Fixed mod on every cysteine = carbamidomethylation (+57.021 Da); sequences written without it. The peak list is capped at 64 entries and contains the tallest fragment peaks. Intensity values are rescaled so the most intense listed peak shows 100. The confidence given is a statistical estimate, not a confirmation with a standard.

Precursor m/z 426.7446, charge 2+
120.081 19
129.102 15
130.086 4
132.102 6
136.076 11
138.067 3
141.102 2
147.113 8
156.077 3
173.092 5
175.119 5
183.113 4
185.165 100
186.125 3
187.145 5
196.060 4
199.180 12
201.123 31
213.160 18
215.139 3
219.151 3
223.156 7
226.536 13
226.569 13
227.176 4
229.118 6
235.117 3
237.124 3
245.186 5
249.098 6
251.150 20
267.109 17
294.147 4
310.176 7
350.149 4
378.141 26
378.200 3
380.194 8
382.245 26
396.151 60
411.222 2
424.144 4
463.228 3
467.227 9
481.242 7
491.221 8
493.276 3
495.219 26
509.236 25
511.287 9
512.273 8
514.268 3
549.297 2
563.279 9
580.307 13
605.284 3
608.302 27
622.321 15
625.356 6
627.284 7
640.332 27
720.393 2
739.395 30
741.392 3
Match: IVEEHIL - 50%; alternatively IVEEHLL - 50%
Measured neutral mass: 851.475 Da
Matched peaks, taking the likeliest candidate:
132.10 y_1
185.17 a_2
213.16 b_2
227.18 y_2-H2O
245.19 y_2
378.14 internal EEH-H2O
380.19 internal EHI
382.25 y_3
396.15 internal EEH
493.28 y_4-H2O
495.22 internal VEEH
509.24 internal EEHI
511.29 y_4
580.31 a_5
608.30 b_5
622.32 y_5-H2O
640.33 y_5
739.40 y_6

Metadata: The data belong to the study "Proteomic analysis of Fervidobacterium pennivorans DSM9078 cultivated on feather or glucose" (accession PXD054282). The sample under study is from Fervidobacterium pennivorans DSM 9078. Sample details: strain: DSM 9078; genome: CP003260. The peptides come from proteins digested with trypsin. The mass spectrometer was Orbitrap Exploris 480.